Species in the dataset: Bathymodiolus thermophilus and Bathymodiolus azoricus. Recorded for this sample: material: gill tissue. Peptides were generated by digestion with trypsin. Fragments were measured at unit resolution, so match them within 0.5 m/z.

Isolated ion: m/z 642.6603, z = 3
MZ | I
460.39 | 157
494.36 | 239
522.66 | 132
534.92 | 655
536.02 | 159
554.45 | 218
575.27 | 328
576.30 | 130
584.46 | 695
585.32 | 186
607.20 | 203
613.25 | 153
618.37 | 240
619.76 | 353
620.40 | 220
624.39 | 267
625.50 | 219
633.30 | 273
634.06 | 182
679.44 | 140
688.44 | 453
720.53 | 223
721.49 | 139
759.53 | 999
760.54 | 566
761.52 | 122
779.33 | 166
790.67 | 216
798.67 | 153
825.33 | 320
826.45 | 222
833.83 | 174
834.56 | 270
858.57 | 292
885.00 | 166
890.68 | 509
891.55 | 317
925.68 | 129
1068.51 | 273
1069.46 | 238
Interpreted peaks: y(4) = 460.39, y(5) +D = 575.27, y(6) +L = 688.44, y(7) +A = 759.53, y(8) +V = 858.57, y(10)²⁺ +NA = 522.66, b(6) = 607.20, b(7) +I = 720.53, b(10) +YNA = 1068.51, b(10)²⁺ = 534.92, b(11)²⁺ +V = 584.46, b(12)²⁺ +A = 619.76, b(15)²⁺ +LDE = 798.67, b(16)²⁺ +A = 833.83, b(17)²⁺ +I = 890.68, y(5) isotope = 576.30, y(7) isotope = 760.54
Possible identities:
  FMADAAIYNAVALDEAIK (99%)
Modifications: none | Molecular formula: C87H136N20O27S | Precursor mass error: -0.7 ppm | Share of listed intensity explained: 57% | Bond coverage: 11 of 17 | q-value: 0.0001 | Order taken from the database: F1-A6, N9-A10